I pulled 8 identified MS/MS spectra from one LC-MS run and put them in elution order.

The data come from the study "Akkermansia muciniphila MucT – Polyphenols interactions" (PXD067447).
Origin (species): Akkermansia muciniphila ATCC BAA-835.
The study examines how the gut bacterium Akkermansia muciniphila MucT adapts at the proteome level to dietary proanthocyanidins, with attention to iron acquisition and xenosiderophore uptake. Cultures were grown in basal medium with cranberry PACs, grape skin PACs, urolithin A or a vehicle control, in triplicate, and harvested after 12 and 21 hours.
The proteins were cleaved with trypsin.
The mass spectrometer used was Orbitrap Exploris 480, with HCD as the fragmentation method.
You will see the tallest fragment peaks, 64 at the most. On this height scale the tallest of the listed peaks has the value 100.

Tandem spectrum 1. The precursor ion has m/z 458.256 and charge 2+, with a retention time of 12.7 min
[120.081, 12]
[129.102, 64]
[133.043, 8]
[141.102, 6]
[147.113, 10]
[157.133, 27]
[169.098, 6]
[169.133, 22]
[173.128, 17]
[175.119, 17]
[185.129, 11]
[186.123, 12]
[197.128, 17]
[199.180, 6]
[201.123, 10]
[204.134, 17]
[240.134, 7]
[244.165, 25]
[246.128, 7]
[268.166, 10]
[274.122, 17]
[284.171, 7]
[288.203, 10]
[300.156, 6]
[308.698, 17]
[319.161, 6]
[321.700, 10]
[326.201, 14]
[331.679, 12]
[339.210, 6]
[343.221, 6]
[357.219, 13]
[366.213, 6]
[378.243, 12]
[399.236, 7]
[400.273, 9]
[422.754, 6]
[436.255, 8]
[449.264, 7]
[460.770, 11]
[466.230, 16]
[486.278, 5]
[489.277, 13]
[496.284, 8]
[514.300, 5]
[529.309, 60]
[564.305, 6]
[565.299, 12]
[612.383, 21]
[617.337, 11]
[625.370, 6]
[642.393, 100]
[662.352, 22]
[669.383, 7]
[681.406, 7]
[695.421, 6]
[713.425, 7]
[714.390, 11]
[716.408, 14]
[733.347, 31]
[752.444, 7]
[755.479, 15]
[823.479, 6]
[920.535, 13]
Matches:
- GCILERPK: high, 90%
Modifications: none; Elemental formula: C39H70N12O11S; Theoretical neutral mass: 914.5008 Da; Intensity explained: 38%; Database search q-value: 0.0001
Ion assignments:
- 642.393: y(5)
- 129.102: y(1)-18
- 529.309: y(4)
- 244.165: y(2)
- 274.122: b(3)
- 755.479: y(6)
- 378.243: y(6)^2
- 321.700: y(5)^2
- 147.113: y(1)
- 496.284: internal LERP
- 133.043: a(2)
- 399.236: internal LER
- 246.128: a(3)
- 625.370: y(5)-17
Probable second peptide in the scan: VIRDKTPVFDGK [z=3] - y(2) 204.134, y(3) 319.161, y(4) 466.230, y(5) 565.299, b(5) 612.383, y(6) 662.352

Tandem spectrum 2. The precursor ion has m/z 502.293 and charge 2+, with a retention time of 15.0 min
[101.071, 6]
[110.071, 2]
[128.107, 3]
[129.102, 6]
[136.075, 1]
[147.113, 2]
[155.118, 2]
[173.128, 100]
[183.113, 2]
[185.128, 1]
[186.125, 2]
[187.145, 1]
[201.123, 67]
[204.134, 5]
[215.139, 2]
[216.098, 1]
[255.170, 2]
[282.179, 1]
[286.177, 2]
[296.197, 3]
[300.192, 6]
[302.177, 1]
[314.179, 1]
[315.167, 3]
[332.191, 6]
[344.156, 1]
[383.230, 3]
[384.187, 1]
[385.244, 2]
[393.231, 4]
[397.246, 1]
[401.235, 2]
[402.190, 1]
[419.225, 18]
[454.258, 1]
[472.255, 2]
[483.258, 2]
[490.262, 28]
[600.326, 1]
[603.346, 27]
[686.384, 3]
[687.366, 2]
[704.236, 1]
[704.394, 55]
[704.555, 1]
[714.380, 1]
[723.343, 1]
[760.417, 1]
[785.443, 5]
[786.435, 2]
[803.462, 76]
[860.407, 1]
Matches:
- TVVTLASQGK: very high, 99%
Modifications: none; Elemental formula: C43H78N12O15; Theoretical neutral mass: 1002.5710 Da; Intensity explained: 93%; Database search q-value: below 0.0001; Taxon: Akkermansia muciniphila
Ion assignments:
- 173.128: a(2)
- 803.462: y(8)
- 201.123: b(2)
- 704.394: y(7)
- 490.262: y(5)
- 603.346: y(6)
- 419.225: y(4)
- 332.191: y(3)
- 129.102: y(1)-18
- 101.071: imm. Q
- 300.192: b(3)
- 204.134: y(2)
- 393.231: y(8)-18^2
- 383.230: b(4)-18
- 315.167: y(3)-17
- 686.384: y(7)-18
- 472.255: y(5)-18
- 385.244: internal VTLA
- 786.435: y(8)-17
- 286.177: internal TLA
- 215.139: internal TL
- 183.113: b(2)-18
- 186.125: y(2)-18
- 687.366: y(7)-17
- 401.235: b(4)
- 147.113: y(1)
- 302.177: y(6)^2
- 185.128: internal LA
- 187.145: internal TL-28
- 216.098: internal SQ
- 344.156: internal ASQG
- 282.179: b(3)-18

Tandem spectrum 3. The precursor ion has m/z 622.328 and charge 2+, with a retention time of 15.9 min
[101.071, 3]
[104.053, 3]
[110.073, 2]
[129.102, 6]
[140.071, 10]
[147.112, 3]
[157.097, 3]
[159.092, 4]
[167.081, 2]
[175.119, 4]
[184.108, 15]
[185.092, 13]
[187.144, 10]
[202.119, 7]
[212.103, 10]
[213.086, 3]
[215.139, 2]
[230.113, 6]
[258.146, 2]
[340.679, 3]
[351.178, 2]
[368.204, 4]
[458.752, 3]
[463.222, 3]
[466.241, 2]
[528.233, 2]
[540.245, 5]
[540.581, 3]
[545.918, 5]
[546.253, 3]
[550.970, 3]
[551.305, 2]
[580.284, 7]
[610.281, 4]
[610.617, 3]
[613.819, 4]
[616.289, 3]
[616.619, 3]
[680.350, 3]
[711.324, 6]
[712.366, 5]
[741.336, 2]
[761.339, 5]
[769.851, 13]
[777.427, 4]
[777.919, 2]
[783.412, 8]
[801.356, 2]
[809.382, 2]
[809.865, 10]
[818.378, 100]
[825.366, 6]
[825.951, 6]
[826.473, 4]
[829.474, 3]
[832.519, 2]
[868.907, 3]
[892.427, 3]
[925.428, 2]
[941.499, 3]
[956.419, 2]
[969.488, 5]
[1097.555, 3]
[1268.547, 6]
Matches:
- NRAALGEAWQK: high, 90%
Modifications: none; Elemental formula: C54H86N18O16; Theoretical neutral mass: 1242.6469 Da; Intensity explained: 12%; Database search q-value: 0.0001; Taxon: Akkermansia muciniphila
Ion assignments:
- 783.412: b(8)
- 129.102: y(1)-18
- 969.488: b(9)
- 712.366: b(7)
- 613.819: parent-17^2
- 159.092: imm. W
- 101.071: imm. Q
- 1097.555: b(10)
- 147.112: y(1)
- 941.499: a(9)
- 258.146: y(2)-17
Probable second peptide in the scan: QTPGGRPTNMNMNQYR [z=3] - y(1) 175.119, b(2) 230.113, y(3) 466.241, y(4) 580.284, y(5) 711.324, y(6) 825.366, y(10) 1268.547

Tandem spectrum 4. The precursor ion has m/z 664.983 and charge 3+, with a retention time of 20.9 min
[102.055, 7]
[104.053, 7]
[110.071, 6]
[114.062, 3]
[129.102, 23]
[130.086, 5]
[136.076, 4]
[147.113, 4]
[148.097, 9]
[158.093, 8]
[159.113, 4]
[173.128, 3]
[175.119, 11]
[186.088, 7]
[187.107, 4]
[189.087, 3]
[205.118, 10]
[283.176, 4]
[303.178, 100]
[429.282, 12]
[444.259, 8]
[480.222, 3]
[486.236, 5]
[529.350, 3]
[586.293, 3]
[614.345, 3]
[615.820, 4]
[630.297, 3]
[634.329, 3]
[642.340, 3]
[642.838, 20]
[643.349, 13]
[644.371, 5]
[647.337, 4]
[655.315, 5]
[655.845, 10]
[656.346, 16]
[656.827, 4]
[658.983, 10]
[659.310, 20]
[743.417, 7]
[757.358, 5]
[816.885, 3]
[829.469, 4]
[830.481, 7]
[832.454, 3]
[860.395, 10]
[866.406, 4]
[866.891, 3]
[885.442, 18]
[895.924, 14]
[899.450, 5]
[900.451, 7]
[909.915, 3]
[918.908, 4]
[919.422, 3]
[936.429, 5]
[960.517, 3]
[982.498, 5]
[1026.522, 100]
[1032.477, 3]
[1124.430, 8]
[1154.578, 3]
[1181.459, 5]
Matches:
- NAASWRERIQDGEMSSR: high, 90%
Modifications: none; Elemental formula: C80H129N29O29S; Theoretical neutral mass: 1991.9232 Da; Intensity explained: 20%; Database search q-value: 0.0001; Taxon: Akkermansia muciniphila
Ion assignments:
- 659.310: parent-17^3
- 895.924: y(15)-17^2
- 175.119: y(1)
- 658.983: parent-18^3
- 860.395: y(14)-17^2
- 158.093: a(2)
- 104.053: imm. M
- 186.088: b(2)
- 102.055: imm. E
- 655.315: b(11)-18^2
- 757.358: b(13)^2
- 486.236: b(8)^2
- 866.406: b(15)^2
- 816.885: y(13)-17^2
- 909.915: b(16)^2
- 480.222: y(4)

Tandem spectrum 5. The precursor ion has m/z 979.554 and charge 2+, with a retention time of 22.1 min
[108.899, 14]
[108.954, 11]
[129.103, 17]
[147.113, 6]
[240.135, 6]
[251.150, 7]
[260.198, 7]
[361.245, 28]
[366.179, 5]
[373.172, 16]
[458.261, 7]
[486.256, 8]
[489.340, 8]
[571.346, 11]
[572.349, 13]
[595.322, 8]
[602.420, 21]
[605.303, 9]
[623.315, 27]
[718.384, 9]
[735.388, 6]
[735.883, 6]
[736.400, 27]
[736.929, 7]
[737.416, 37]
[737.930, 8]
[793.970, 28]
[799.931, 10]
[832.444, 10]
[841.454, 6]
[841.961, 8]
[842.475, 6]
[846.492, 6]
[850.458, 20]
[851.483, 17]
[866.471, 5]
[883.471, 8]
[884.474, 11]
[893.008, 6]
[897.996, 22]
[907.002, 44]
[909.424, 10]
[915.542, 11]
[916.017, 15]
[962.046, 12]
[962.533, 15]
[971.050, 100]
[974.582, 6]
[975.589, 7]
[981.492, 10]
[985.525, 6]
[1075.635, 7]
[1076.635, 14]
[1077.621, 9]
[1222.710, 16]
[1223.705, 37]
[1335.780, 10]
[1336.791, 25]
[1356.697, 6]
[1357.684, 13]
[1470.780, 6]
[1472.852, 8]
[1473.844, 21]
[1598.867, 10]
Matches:
- EKDIHLFTKEDLKTLK: very high, 99%
Modifications: none; Elemental formula: C89H148N22O27; Theoretical neutral mass: 1957.0884 Da; Intensity explained: 50%; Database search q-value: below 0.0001; Taxon: Akkermansia muciniphila
Ion assignments:
- 971.050: parent-17^2
- 361.245: y(3)
- 736.400: b(6)
- 623.315: b(5)
- 897.996: b(15)-17^2
- 602.420: y(5)
- 129.103: y(1)-18
- 373.172: b(3)
- 1222.710: y(10)
- 1335.780: y(11)
- 605.303: b(5)-18
- 718.384: b(6)-18
- 595.322: a(5)
- 489.340: y(4)
- 486.256: b(4)
- 883.471: b(7)
- 841.961: b(14)-17^2 M+1
- 1472.852: y(12)
- 260.198: y(2)
- 458.261: a(4)
- 1075.635: y(9)
- 736.929: y(12)^2
- 251.150: internal IH
- 975.589: y(8) M+1
- 842.475: y(14)-17^2
- 240.135: b(2)-18
- 735.883: b(12)^2 M+1
- 841.454: b(14)-17^2
- 147.113: y(1)
- 974.582: y(8)
- 1356.697: b(11)
- 735.388: b(12)^2
- 846.492: y(7)
- 366.179: internal DIH

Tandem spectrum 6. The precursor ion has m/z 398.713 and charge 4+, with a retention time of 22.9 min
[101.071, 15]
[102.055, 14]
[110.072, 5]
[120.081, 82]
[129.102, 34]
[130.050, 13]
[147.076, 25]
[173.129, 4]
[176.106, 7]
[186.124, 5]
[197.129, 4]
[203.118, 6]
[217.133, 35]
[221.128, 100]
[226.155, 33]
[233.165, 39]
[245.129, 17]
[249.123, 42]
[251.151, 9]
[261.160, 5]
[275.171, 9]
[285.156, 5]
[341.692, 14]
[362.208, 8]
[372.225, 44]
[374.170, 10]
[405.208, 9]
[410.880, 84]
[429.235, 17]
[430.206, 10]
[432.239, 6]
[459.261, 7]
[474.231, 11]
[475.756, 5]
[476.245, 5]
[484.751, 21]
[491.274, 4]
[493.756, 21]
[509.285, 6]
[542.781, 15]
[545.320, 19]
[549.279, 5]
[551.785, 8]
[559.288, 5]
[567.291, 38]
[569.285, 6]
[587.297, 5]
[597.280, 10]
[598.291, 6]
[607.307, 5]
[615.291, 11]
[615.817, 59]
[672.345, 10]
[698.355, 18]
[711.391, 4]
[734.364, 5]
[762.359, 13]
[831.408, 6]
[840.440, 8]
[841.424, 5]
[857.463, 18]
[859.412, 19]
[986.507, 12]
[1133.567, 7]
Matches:
- TFIPFEGKHYPKQ: very high, 98%
Modifications: none; Elemental formula: C77H110N18O19; Theoretical neutral mass: 1590.8195 Da; Intensity explained: 73%; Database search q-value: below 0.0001; Taxon: Akkermansia muciniphila
Ion assignments:
- 221.128: a(2)
- 410.880: y(10)^3
- 120.081: imm. F
- 615.817: y(10)^2
- 372.225: y(3)
- 249.123: b(2)
- 233.165: internal FI-28
- 567.291: y(9)^2
- 217.133: internal PF-28
- 226.155: internal PK
- 147.076: y(1)
- 484.751: y(8)-18^2
- 493.756: y(8)^2
- 857.463: y(7)
- 429.235: y(7)^2
- 245.129: internal PF
- 101.071: imm. Q
- 102.055: imm. E
- 130.050: y(1)-17
- 986.507: y(8)
- 672.345: y(5)
- 374.170: internal PFE
- 275.171: y(2)
- 840.440: y(7)-17
- 362.208: b(3)
- 1133.567: y(9)
- 459.261: b(4)
- 110.072: imm. H
- 186.124: internal GK
- 559.288: internal PFEGK
- 607.307: y(10)-17^2
- 261.160: internal FI

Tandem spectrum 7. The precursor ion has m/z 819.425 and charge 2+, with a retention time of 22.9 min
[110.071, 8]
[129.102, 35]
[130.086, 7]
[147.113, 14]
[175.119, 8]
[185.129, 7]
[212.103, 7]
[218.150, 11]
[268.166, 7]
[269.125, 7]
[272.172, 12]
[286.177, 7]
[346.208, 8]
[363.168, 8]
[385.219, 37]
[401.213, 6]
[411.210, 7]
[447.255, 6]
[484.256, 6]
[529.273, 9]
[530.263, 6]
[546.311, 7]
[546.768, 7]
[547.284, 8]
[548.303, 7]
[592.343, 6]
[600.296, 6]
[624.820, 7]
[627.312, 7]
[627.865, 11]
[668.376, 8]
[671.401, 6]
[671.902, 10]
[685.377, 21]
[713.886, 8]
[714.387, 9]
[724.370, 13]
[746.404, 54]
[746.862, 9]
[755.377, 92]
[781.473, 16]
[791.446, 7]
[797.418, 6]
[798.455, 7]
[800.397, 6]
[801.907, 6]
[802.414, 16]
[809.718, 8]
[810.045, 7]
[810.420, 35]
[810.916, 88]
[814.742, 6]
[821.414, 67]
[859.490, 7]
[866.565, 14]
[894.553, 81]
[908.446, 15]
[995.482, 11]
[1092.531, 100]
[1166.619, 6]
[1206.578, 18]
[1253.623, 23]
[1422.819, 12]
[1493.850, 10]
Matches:
- RIDSYGGITERWGK: high, 90%
Modifications: none; Elemental formula: C72H112N22O22; Theoretical neutral mass: 1636.8322 Da; Intensity explained: 34%; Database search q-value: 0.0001; Taxon: Akkermansia muciniphila
Ion assignments:
- 1092.531: b(10)
- 810.916: parent-17^2
- 385.219: b(3)
- 129.102: y(1)-18
- 810.420: parent-18^2
- 1253.623: y(11)
- 147.113: y(1)
- 130.086: y(1)-17
- 546.768: b(10)^2
- 627.312: y(11)^2
- 546.311: y(4)
- 624.820: b(11)^2
Probable second peptide in the scan: LATFNPSSPPPEEPR [z=2] - y(1) 175.119, b(2) 185.129, y(2) 272.172, b(3) 286.177, y(3) 401.213, b(5) 547.284, y(7) 821.414, y(8) 908.446, y(9) 995.482, y(11) 1206.578

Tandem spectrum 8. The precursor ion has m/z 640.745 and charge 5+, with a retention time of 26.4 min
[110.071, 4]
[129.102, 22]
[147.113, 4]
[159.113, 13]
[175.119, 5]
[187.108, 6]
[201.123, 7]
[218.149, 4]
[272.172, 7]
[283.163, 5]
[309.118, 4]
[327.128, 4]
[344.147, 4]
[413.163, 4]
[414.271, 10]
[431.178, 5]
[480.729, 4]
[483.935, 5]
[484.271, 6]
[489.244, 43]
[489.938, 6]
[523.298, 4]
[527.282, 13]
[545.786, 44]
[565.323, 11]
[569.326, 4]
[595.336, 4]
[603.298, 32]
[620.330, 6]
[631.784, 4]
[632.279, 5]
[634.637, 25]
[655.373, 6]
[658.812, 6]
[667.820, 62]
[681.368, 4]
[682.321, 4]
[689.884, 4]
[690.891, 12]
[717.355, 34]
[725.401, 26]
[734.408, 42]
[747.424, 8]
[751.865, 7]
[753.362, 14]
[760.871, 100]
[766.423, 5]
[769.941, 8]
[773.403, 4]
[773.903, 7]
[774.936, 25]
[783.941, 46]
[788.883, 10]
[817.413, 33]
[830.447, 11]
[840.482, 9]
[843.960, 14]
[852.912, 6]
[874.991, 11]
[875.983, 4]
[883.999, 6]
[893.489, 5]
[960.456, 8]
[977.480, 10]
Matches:
- KLRPHDKYLSAASVISVEDIPAEDYRAR: high, 90%
Modifications: none; Elemental formula: C141H227N41O44; Theoretical neutral mass: 3198.6786 Da; Intensity explained: 74%; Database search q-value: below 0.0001; Taxon: Akkermansia muciniphila
Ion assignments:
- 760.871: y(13)^2
- 667.820: y(11)^2
- 783.941: b(14)^2
- 545.786: y(9)^2
- 489.244: y(8)^2
- 734.408: b(13)^2
- 717.355: y(12)^2
- 817.413: y(14)^2
- 603.298: y(10)^2
- 725.401: b(13)-18^2
- 774.936: b(14)-18^2
- 159.113: internal SV-28
- 690.891: b(12)^2
- 874.991: b(16)-18^2
- 565.323: y(4)
- 977.480: y(8)
- 840.482: b(15)^2
- 960.456: y(8)-17
- 747.424: b(6)
- 201.123: internal LS
- 751.865: y(13)-18^2
- 658.812: y(11)-18^2
- 883.999: b(16)^2
- 489.938: b(13)^3
- 187.108: internal SV
- 655.373: b(11)^2
- 175.119: y(1)
- 431.178: internal SVED
- 283.163: y(4)^2
- 413.163: internal PAED
- 110.071: imm. H
- 344.147: internal VED
- 480.729: y(8)-17^2